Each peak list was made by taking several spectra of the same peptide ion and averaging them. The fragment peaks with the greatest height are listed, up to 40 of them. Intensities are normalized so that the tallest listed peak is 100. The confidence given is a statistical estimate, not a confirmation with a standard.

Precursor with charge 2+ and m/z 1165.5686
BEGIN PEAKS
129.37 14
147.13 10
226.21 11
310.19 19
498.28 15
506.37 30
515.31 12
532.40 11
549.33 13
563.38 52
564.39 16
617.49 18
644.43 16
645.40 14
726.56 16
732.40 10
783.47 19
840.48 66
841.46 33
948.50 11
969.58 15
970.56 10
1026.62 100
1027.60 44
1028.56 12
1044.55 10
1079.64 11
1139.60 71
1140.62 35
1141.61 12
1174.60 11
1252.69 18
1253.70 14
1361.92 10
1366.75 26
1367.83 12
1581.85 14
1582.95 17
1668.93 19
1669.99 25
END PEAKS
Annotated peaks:
y1: 147.13
y2: 310.19
y4: 506.37
y5: 563.38
y6: 726.56
y7: 783.47
y8: 840.48
y9: 969.58
y10: 1026.62
y11: 1139.60
y12: 1252.69
y13: 1366.75
y15: 1581.85
y16: 1668.93
b5: 515.31
b5-NH3: 498.28
b6-H2O: 644.43
b7-NH3: 732.40
b11-NH3: 1174.60
y5 M+1: 564.39
y8 M+1: 841.46
y9 M+1: 970.56
y10 M+1: 1027.60
y11 M+1: 1140.62
y12 M+1: 1253.70
y13 M+1: 1367.83
Peptide matches:
1. LATDNFSSQNILGEGGYGPVYK (0.99)
Modified residues: none
Formula: C104H156N26O35
Intensity explained: 79%
Order taken from the database: L1-N5, S8-Q9, P19-V20

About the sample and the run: Source species: Zea mays. Dissociation method: HCD. Fragment tolerance: 0.5 m/z.